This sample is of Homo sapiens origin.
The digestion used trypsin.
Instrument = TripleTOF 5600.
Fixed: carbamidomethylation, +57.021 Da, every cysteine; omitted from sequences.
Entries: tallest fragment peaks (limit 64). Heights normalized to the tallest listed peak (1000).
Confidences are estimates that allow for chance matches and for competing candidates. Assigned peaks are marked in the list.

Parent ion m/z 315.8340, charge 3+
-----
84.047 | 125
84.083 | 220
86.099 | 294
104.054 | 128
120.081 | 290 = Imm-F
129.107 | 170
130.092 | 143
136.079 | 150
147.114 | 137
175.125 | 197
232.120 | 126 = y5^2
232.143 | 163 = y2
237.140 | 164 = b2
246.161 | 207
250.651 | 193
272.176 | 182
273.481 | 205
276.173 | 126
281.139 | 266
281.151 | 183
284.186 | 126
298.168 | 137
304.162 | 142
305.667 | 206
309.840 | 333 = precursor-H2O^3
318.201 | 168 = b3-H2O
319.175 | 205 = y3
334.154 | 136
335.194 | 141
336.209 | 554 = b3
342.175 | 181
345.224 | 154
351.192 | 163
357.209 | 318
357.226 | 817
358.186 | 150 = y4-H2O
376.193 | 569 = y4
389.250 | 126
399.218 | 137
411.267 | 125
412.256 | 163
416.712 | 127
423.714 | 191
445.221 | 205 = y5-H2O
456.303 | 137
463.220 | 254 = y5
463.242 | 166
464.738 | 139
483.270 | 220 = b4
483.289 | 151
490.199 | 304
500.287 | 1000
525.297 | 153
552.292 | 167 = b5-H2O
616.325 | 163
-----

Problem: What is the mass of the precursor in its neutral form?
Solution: It is 944.480 Da, since (m/z − 1.00728) × 3 gives that value.

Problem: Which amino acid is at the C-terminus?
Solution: That is arginine (R).

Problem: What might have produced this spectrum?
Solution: HVVFSGSGR (confidence 0.95)

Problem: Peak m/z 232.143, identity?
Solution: The signal at m/z 232.143 is annotated y2: the last 2 residues (GR), charge 1+.

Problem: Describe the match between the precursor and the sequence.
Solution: Calculated m/z 315.8349 implies an error of -2.8 ppm.